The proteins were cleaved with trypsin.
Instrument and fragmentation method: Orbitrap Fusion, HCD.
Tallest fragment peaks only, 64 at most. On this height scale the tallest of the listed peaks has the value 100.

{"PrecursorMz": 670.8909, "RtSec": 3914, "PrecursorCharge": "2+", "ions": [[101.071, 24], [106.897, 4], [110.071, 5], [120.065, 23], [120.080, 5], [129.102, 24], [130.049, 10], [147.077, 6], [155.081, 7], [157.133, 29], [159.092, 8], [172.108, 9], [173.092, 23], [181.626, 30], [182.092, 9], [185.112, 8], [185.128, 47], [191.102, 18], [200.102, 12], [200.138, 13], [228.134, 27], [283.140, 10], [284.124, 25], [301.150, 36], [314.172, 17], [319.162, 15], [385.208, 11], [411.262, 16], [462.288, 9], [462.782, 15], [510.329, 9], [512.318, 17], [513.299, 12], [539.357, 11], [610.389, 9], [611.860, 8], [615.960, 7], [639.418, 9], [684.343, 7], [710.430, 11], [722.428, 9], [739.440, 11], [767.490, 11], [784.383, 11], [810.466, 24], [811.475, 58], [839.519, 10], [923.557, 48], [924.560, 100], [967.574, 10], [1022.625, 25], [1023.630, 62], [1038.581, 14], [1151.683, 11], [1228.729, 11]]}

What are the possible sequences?
LAEAKPSLLVQAT
Conf.: very strong, 99%

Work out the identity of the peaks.
mz,ion
101.07,imm Q
120.07,y1+
157.13,a2+
173.09,y2-H2O+
185.13,b2+
191.10,y2+
301.15,y3-H2O+
314.17,b3+
319.16,y3+
385.21,b4+
411.26,PSLL internal
462.29,b9++
510.33,PSLLV internal
513.30,b5+
810.47,b8+
923.56,b9+
1022.63,b10+

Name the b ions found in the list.
b2, b3, b4, b5, b8, b9 and b10.

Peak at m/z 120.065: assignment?
Assignment for m/z 120.065: y1+, i.e. the last residue (T), charge 1+.

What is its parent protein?
DEAD-box ATP-dependent RNA helicase 35 (RH35, Q9LU46), residues 47 to 59.